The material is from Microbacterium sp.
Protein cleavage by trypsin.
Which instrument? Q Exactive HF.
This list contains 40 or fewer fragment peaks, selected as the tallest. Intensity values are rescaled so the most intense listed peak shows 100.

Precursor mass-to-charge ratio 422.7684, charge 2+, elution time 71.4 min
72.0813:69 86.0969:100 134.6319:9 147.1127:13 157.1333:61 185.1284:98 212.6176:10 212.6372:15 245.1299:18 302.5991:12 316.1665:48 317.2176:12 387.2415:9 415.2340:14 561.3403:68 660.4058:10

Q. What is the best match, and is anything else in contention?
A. LAVPFAVK (98%)

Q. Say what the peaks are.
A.
72.0813 immonium V
86.0969 immonium L/I
147.1127 y1
157.1333 a2
185.1284 b2
245.1299 int(PF)
316.1665 int(PFA)
317.2176 y3
415.2340 int(AVPF)
561.3403 y5
660.4058 y6

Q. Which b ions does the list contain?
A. b2.

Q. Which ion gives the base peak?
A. The annotation at m/z 86.0969 is immonium L/I, which stands for the immonium ion of leucine or isoleucine.

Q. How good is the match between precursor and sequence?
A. The calculated m/z equals 422.7682; accordingly, the error equals +0.5 ppm.

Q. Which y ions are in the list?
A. y1, y3, y5 and y6.